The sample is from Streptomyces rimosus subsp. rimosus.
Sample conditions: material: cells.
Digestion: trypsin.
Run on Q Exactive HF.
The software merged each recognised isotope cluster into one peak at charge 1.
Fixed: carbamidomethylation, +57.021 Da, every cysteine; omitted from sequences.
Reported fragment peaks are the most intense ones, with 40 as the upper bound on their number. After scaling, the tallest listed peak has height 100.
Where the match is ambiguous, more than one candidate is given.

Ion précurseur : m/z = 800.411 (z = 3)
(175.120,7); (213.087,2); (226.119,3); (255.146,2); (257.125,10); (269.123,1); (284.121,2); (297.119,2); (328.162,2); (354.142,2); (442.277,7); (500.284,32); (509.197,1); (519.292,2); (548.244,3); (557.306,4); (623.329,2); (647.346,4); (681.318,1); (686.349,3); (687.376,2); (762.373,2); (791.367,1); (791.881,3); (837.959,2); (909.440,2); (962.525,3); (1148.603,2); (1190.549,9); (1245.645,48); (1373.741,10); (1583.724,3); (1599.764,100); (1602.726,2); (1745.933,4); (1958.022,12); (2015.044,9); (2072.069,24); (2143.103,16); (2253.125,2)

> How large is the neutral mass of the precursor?
Result 2398.211 Da; calc: (m/z − 1.00728) × 3.

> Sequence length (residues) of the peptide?
Residues: 25.

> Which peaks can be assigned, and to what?
175.120,y1
519.292,y5
647.346,y6
962.525,y9
1148.603,y11
1245.645,y12
623.329,y12++
1373.741,y13
687.376,y13++
837.959,y16++
1745.933,y17
1958.022,y19
2015.044,y20
2072.069,y21
2143.103,y22
257.125,b3
328.162,b4
213.087,int(PD)

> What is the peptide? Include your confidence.
GAQAGGPDASTIKPGETTIQGSVTR
Conf.: 99%

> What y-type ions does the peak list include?
y1, y5, y6, y9, y11, y12, y13, y16, y17, y19, y20, y21 and y22.

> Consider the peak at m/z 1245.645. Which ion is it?
Peak m/z 1245.645 -> y12: the last 12 residues (PGETTIQGSVTR), charge 1+.

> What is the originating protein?
alpha-amylase (SRIMR7_16610, A0ABY3Z1E6), residues 3 to 27.

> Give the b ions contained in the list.
b3 and b4.